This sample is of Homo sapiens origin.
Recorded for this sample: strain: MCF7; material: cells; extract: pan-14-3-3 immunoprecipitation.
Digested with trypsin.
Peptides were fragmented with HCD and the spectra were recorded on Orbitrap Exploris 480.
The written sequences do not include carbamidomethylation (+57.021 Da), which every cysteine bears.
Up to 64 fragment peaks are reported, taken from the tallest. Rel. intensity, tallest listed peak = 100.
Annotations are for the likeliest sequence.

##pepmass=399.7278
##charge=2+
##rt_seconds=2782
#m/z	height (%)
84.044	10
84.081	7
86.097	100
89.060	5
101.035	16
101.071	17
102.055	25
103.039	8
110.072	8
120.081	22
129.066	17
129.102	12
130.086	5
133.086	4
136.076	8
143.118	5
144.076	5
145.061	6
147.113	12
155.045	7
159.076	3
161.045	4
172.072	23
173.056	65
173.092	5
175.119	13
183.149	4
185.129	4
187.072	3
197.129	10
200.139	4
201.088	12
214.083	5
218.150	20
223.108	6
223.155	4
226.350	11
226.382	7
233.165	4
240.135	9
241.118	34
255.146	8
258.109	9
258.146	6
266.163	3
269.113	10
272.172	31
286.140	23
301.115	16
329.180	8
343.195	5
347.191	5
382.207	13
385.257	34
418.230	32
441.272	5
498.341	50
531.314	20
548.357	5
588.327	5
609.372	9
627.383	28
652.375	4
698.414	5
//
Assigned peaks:
84.044	immonium E-H2O
86.097	immonium L/I
101.035	b1
102.055	immonium E
144.076	a2
172.072	b2
175.119	y1
255.146	y2-NH3
272.172	y2
301.115	b3
385.257	y3
498.341	y4
609.372	y5-H2O
627.383	y5
698.414	y6
Assignment: (carb)-GAEILPR (probable, 90%)
Formula: C34H59N11O11
Monoisotopic mass: 797.4396 Da
Mass error: +1.9 ppm
Intensity explained: 42%
Bond coverage: 6 of 6
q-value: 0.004
From protein: Unconventional myosin-VI (MYO6, Q9UM54)
Organism: Homo sapiens
Observed mass: 797.441 Da
Residues whose order the peaks leave open: none